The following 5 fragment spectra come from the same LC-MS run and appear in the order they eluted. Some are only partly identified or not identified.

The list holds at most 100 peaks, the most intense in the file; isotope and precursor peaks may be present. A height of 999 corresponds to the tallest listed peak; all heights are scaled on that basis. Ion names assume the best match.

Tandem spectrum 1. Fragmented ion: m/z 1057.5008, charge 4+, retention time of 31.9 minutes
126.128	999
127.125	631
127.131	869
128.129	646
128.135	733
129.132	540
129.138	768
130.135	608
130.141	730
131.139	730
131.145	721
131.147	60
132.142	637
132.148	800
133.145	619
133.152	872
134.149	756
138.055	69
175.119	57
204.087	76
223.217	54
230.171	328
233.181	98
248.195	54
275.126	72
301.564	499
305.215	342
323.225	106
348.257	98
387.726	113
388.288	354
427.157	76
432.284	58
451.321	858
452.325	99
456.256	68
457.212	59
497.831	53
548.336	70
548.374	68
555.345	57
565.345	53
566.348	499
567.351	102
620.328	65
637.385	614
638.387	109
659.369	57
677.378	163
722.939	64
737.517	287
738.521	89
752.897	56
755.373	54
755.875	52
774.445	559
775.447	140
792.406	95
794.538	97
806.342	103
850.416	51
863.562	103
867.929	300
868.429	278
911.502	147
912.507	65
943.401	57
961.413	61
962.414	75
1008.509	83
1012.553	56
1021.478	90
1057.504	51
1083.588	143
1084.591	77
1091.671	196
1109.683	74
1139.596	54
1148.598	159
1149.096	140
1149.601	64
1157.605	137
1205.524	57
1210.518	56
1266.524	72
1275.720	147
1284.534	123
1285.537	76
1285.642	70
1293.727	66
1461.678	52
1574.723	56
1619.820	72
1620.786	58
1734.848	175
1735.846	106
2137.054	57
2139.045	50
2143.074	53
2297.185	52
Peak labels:
| m/z | ion |
|---|---|
| 451.32 | y1 +K[+304.2071] |
| 566.35 | y2 +D |
| 637.39 | y3 +A |
| 774.45 | y4 +H |
| 387.73 | y4(2+) |
| 911.50 | y5 +H |
| 456.26 | y5(2+) |
| 1012.55 | y6 +T |
| 1083.59 | y7 +A |
| 1285.64 | y9 +SN[+0.9840] |
| 737.52 | b1 +[+304.2071]-K[+304.2071] |
| 794.54 | b2 +G |
| 497.83 | b4(2+) +SL |
| 1109.68 | b5 +D |
| 555.35 | b5(2+) |
| 1620.79 | b9 |
| 548.34 | y2-H2O |
| 863.56 | b3-H2O |
| 432.28 | b3-H2O(2+) |
| 1091.67 | b5-H2O |
| 1293.73 | b7-H3PO4 |
| 1157.61 | b13-H3PO4(2+) |
| 275.13 | int. HH |
| 659.37 | int. DEK[+304.2071]-H2O |
| 677.38 | int. DEK[+304.2071] |
| 792.41 | int. DDEK[+304.2071] |
| 305.22 | intact tag |
| 126.13 | tag reporter |
| 127.13 | tag reporter |
| 127.13 | tag reporter |
| 128.13 | tag reporter |
| 128.14 | tag reporter |
| 129.13 | tag reporter |
| 129.14 | tag reporter |
| 130.14 | tag reporter |
| 130.14 | tag reporter |
| 131.14 | tag reporter |
| 131.15 | tag reporter |
| 131.15 | tag reporter |
| 132.14 | tag reporter |
| 132.15 | tag reporter |
| 133.15 | tag reporter |
| 133.15 | tag reporter |
| 134.15 | tag reporter |
| 452.33 | y1 iso1 |
| 567.35 | y2 iso1 |
| 638.39 | y3 iso1 |
| 738.52 | b1 iso1 |
| 775.45 | y4 iso1 |
| 912.51 | y5 iso1 |
| 1084.59 | y7 iso1 |
Call: [+304.2071]-K[+304.2071]GSLDS[+79.9663]DNDDEK[+304.2071]DPQHS[+79.9663]SN[+0.9840]ATHHADK[+304.2071] as its M+1 isotope (0.90)

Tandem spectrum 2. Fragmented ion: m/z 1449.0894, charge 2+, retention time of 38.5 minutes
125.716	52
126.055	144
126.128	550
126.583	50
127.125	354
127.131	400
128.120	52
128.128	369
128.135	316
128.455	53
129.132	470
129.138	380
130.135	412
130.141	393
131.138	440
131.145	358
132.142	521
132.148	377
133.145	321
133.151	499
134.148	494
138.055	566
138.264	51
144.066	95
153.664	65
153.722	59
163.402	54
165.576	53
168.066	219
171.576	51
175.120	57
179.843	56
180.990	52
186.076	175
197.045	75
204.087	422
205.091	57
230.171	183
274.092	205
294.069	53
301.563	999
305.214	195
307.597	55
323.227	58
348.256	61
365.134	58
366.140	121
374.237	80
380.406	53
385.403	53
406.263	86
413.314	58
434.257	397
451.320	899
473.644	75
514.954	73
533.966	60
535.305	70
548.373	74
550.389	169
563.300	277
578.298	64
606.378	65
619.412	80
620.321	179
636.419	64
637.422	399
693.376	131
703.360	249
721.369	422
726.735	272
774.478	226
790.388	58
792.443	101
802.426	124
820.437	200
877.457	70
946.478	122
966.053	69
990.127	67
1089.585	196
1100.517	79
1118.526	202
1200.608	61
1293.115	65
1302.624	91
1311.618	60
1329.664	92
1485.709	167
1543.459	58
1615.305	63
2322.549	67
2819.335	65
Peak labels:
| m/z | ion |
|---|---|
| 451.32 | y1 +K[+304.2071] |
| 550.39 | y2 +V |
| 637.42 | y3 +S |
| 774.48 | y4 +H |
| 1089.59 | y7 +GEE |
| 434.26 | b1 +[+304.2071]-E |
| 563.30 | b2 +E |
| 620.32 | b3 +G |
| 721.37 | b4 +T |
| 820.44 | b5 +V |
| 877.46 | b6 +G |
| 619.41 | y3-H2O |
| 1200.61 | y8-H2O |
| 1329.66 | y9-H2O |
| 703.36 | b4-H2O |
| 802.43 | b5-H2O |
| 946.48 | b7-H3PO4 |
| 1118.53 | b9-H3PO4 |
| 406.26 | a1 |
| 535.31 | a2 |
| 693.38 | a4 |
| 792.44 | a5 |
| 305.21 | intact tag |
| 126.13 | tag reporter |
| 127.13 | tag reporter |
| 127.13 | tag reporter |
| 128.13 | tag reporter |
| 128.14 | tag reporter |
| 129.13 | tag reporter |
| 129.14 | tag reporter |
| 130.14 | tag reporter |
| 130.14 | tag reporter |
| 131.14 | tag reporter |
| 131.15 | tag reporter |
| 132.14 | tag reporter |
| 132.15 | tag reporter |
| 133.15 | tag reporter |
| 133.15 | tag reporter |
| 134.15 | tag reporter |
Call: [+304.2071]-EEGTVGS[+79.9663]GDS[+79.9663]S[+79.9663]EEGEEHSVK[+304.2071] (0.95)

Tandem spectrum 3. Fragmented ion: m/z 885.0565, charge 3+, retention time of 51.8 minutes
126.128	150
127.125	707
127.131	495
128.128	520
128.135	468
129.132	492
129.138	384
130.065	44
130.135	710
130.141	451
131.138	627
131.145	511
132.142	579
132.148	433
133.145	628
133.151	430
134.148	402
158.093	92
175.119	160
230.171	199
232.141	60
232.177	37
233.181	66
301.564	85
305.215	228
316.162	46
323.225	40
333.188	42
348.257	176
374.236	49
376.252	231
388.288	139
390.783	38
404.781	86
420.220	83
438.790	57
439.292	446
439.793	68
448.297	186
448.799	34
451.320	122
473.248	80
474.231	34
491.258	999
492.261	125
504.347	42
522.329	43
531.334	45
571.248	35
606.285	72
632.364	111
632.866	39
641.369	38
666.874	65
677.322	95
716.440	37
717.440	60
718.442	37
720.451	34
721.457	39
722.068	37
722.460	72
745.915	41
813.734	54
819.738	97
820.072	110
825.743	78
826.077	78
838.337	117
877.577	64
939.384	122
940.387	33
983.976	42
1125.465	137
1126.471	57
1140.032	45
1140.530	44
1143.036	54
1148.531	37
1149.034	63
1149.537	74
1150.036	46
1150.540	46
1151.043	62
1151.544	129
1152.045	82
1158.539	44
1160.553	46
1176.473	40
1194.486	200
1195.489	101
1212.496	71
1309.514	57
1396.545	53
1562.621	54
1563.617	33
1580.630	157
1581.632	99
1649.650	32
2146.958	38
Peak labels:
| m/z | ion |
|---|---|
| 175.12 | y1 +R |
| 232.14 | y2 +G |
| 333.19 | y3 +T |
| 420.22 | y4 +S |
| 491.26 | y5 +A |
| 606.29 | y6 +D |
| 677.32 | y7 +A |
| 376.25 | b1 +[+304.2071]-A |
| 404.78 | b2(2+) +K[+304.2071] |
| 158.09 | y1-NH3 |
| 316.16 | y3-NH3 |
| 473.25 | y5-H2O |
| 474.23 | y5-NH3 |
| 877.58 | b3-H3PO4 |
| 439.29 | b3-H3PO4(2+) |
| 531.33 | b5-H3PO4(2+) |
| 632.36 | b7-H3PO4(2+) |
| 348.26 | a1 |
| 305.22 | intact tag |
| 126.13 | tag reporter |
| 127.13 | tag reporter |
| 127.13 | tag reporter |
| 128.13 | tag reporter |
| 128.14 | tag reporter |
| 129.13 | tag reporter |
| 129.14 | tag reporter |
| 130.14 | tag reporter |
| 130.14 | tag reporter |
| 131.14 | tag reporter |
| 131.15 | tag reporter |
| 132.14 | tag reporter |
| 132.15 | tag reporter |
| 133.15 | tag reporter |
| 133.15 | tag reporter |
| 134.15 | tag reporter |
| 439.79 | b3-H3PO4(2+) iso1 |
| 492.26 | y5 iso1 |
| 632.87 | b7-H3PO4(2+) iso1 |
Call: [+304.2071]-AK[+304.2071]S[+79.9663]PSSDS[+79.9663]WTC[+57.0215]ADASTGR as its M+1 isotope (0.75); else [+304.2071]-AK[+304.2071]SPS[+79.9663]SDS[+79.9663]WTC[+57.0215]ADASTGR as its M+1 isotope (0.05)
The peaks do not settle the modification site.

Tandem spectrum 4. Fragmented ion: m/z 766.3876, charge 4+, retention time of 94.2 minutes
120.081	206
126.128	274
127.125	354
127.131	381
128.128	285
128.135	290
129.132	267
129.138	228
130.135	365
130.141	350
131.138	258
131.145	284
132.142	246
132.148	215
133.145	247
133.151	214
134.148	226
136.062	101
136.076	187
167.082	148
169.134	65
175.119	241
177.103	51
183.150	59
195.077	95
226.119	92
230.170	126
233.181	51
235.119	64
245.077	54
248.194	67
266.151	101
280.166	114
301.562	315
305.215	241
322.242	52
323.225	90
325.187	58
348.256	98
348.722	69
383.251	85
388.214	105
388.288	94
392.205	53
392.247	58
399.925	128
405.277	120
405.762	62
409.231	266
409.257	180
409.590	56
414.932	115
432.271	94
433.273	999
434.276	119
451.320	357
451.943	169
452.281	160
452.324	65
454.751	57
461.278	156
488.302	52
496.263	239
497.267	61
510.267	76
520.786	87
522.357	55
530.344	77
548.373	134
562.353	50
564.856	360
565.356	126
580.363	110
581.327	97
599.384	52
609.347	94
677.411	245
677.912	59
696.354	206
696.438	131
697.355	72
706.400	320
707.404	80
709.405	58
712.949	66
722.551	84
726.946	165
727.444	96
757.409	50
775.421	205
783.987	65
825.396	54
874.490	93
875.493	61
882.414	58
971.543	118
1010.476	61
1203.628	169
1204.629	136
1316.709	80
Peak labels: nothing assigned
Call: none found

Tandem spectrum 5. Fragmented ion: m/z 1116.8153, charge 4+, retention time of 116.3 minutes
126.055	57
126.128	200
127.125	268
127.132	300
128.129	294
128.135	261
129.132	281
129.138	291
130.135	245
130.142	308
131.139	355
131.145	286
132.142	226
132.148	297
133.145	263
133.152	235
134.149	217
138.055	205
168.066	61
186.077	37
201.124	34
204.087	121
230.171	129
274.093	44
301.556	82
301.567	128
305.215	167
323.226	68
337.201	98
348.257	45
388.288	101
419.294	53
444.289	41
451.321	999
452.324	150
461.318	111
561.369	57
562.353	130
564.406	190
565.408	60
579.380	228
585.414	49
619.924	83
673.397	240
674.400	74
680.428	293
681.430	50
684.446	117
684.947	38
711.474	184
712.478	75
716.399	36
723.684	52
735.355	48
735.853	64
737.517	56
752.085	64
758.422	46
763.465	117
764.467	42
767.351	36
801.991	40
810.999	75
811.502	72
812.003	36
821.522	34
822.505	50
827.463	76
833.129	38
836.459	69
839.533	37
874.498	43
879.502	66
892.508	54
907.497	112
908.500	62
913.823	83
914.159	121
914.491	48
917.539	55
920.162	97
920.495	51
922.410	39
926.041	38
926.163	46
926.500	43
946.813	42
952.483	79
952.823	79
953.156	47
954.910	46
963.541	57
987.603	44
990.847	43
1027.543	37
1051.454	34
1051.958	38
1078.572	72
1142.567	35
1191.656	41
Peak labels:
| m/z | ion |
|---|---|
| 451.32 | y1 +K[+304.2071] |
| 579.38 | y2 +Q |
| 680.43 | y3 +T |
| 827.46 | y4 +M[+15.9949] |
| 1027.54 | y6 +AE |
| 1142.57 | y7 +D |
| 737.52 | b1 +[+304.2071]-K[+304.2071] |
| 585.41 | b2(2+) +K[+304.2071] |
| 561.37 | y2-H2O |
| 562.35 | y2-NH3 |
| 763.47 | y4-CH4SO |
| 892.51 | y5-CH4SO |
| 963.54 | y6-CH4SO |
| 1078.57 | y7-CH4SO |
| 1191.66 | y8-CH4SO |
| 619.92 | b3-H3PO4(2+) |
| 684.45 | b4-H3PO4(2+) |
| 305.22 | intact tag |
| 126.13 | tag reporter |
| 127.13 | tag reporter |
| 127.13 | tag reporter |
| 128.13 | tag reporter |
| 128.14 | tag reporter |
| 129.13 | tag reporter |
| 129.14 | tag reporter |
| 130.14 | tag reporter |
| 130.14 | tag reporter |
| 131.14 | tag reporter |
| 131.15 | tag reporter |
| 132.14 | tag reporter |
| 132.15 | tag reporter |
| 133.15 | tag reporter |
| 133.15 | tag reporter |
| 134.15 | tag reporter |
| 452.32 | y1 iso1 |
| 681.43 | y3 iso1 |
| 684.95 | b4-H3PO4(2+) iso1 |
| 764.47 | y4-CH4SO iso1 |
Call: [+304.2071]-K[+304.2071]K[+304.2071]S[+79.9663]EPSS[+79.9663]PDHGSSAIEQDLAALDAEM[+15.9949]TQK[+304.2071] as its M+1 isotope (0.55); else [+304.2071]-K[+304.2071]K[+304.2071]S[+79.9663]EPS[+79.9663]SPDHGSSAIEQDLAALDAEM[+15.9949]TQK[+304.2071] as its M+1 isotope (0.10); else [+304.2071]-K[+304.2071]K[+304.2071]S[+79.9663]EPSSPDHGS[+79.9663]SAIEQDLAALDAEM[+15.9949]TQK[+304.2071] as its M+1 isotope (0.10); else [+304.2071]-K[+304.2071]K[+304.2071]S[+79.9663]EPSSPDHGSS[+79.9663]AIEQDLAALDAEM[+15.9949]TQK[+304.2071] as its M+1 isotope (0.10)
The peaks do not settle the modification site.

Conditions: Material from Mus musculus was analysed. Brain proteome and phosphoproteome of APP knock-in (NL-G-F) mice were profiled with TMT labelling and compared with wild type controls to understand molecular changes in amyloid pathology. Experimental condition: material: brain. Proteolysis was carried out with trypsin. Spectra from Q Exactive HF, fragmentation method HCD.